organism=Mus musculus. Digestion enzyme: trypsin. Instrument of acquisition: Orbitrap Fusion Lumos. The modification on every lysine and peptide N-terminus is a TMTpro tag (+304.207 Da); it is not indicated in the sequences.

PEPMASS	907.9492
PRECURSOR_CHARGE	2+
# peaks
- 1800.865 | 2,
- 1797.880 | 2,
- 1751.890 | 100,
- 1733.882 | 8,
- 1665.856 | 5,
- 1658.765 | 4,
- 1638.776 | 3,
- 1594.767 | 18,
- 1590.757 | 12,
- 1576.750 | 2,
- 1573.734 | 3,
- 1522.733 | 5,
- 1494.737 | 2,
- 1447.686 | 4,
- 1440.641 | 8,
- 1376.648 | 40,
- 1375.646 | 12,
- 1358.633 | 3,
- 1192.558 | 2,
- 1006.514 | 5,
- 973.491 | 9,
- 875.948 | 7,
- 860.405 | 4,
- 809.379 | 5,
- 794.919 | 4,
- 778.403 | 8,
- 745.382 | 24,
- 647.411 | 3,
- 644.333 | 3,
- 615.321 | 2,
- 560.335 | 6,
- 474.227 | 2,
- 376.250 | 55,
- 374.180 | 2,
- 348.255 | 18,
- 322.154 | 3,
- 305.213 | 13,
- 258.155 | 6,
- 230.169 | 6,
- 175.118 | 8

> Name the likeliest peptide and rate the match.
{"APSW(diox)IDTGLSEM(ox)R": "90%"}

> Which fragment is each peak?
376.250 b(1)
745.382 y(7)-CH4SO
348.255 a(1)
305.213 whole tag
1375.646 y(12)-CH4SO
973.491 y(9)-CH4SO
175.118 y(1)
778.403 b(4)
875.948 precursor-CH4SO(2+)
258.155 y(2)-CH4SO
560.335 b(3)
809.379 y(7)
1006.514 b(6)
860.405 y(8)-CH4SO
322.154 y(2)
644.333 y(6)-CH4SO
474.227 y(4)-CH4SO